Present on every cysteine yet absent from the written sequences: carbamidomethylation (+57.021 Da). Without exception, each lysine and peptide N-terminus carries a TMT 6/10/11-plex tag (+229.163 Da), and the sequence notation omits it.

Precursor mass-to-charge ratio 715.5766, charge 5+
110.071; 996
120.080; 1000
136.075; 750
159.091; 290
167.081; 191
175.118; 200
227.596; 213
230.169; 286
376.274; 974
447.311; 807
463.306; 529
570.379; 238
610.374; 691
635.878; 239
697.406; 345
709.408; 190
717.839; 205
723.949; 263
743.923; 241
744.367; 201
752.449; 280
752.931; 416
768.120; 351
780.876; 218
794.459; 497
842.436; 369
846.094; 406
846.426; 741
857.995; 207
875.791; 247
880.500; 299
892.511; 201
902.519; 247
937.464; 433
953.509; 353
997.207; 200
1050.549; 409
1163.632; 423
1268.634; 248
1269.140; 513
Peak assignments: 120.080 is imm(F) | 110.071 is imm(H) | 376.274 is y1 | 447.311 is y2 | 136.075 is imm(Y) | 846.426 is b19+++ M+1 | 610.374 is y3 | 1269.140 is b19++ M+1 | 794.459 is y5 | 937.464 is b6 | 1163.632 is b8 | 1050.549 is b7 | 846.094 is b19+++ | 697.406 is y4 | 230.169 is cleaved tag | 1268.634 is b19++
Best candidate: AYNMLDIIHAVIDEREFFEIMPSYAK (90%)
Modified residues: only the fixed ones
Elemental formula: C159[13C]8H255N35[15N]2O45S2
Monoisotopic mass: 3572.8453 Da
Error: +0.4 ppm
Bonds covered: 9 of 25
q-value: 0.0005
Protein's organism: Mus musculus
Residues whose order the peaks leave open: A1-D6, H9-E19, I20-M21

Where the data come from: The origin of the sample is Mus musculus. Recorded for this sample: strain: C57BL/6N; sex: male and female mixed in TMT set. The digesting enzyme was trypsin. Acquisition details: instrument Orbitrap Exploris 240, fragmentation HCD.